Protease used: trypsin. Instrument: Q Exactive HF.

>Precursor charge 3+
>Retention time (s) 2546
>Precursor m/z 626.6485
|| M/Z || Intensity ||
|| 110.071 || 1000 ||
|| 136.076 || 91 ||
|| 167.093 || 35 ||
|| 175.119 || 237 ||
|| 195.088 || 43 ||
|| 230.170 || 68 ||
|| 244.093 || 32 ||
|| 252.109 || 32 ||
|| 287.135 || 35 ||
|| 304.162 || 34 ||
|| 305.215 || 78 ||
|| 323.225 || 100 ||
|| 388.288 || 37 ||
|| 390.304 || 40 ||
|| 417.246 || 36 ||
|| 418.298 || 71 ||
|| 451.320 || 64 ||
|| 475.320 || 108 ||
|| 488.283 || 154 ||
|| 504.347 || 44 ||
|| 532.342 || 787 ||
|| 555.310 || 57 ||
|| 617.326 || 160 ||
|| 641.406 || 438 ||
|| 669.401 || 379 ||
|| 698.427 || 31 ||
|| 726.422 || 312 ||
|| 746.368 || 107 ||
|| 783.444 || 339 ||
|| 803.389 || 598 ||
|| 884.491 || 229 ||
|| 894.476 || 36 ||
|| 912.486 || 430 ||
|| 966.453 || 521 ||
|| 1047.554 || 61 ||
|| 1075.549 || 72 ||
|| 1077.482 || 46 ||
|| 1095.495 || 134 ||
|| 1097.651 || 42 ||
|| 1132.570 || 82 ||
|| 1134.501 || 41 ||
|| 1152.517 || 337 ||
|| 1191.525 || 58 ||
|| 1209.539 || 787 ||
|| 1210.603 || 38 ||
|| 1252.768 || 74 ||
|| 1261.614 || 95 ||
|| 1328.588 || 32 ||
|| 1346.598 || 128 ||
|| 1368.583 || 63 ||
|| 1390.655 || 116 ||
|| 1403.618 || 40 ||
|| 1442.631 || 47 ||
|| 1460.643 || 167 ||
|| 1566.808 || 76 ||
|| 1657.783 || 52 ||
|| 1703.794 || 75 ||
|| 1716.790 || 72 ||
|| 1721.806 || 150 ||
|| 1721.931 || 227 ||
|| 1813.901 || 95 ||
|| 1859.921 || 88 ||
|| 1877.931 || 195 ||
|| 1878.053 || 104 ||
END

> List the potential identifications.
[TMTpro]-IGGHGGEYGEEALQ[Deamidated]R [almost certain, 99%]

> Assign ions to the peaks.
110.071 immonium H | 136.076 immonium Y | 167.093 int. GH-CO | 175.119 y1 | 195.088 int. GH | 244.093 int. GGE | 252.109 int. GGH | 287.135 y2-NH3 | 304.162 y2 | 305.215 whole tag | 390.304 a1 | 417.246 y3 | 418.298 b1 | 475.320 b2 | 488.283 y4 | 504.347 a3 | 532.342 b3 | 617.326 y5 | 641.406 a4 | 669.401 b4 | 698.427 a5 | 726.422 b5 | 746.368 y6 | 783.444 b6 | 803.389 y7 | 884.491 a7 | 894.476 b7-H2O | 912.486 b7 | 966.453 y8 | 1047.554 a8 | 1075.549 b8 | 1077.482 y9-H2O | 1095.495 y9 | 1132.570 b9 | 1134.501 y10-H2O | 1152.517 y10 | 1191.525 y11-H2O | 1209.539 y11 | 1261.614 b10 | 1328.588 y12-H2O | 1346.598 y12 | 1390.655 b11 | 1403.618 y13 | 1442.631 y14-H2O | 1460.643 y14 | 1877.931 p

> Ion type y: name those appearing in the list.
y1, y2, y3, y4, y5, y6, y7, y8, y9, y10, y11, y12, y13 and y14.

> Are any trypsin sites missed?
Missed sites: 0.

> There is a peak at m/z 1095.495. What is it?
That peak, m/z 1095.495, is y9: the last 9 residues (EYGEEALQR), charge 1+.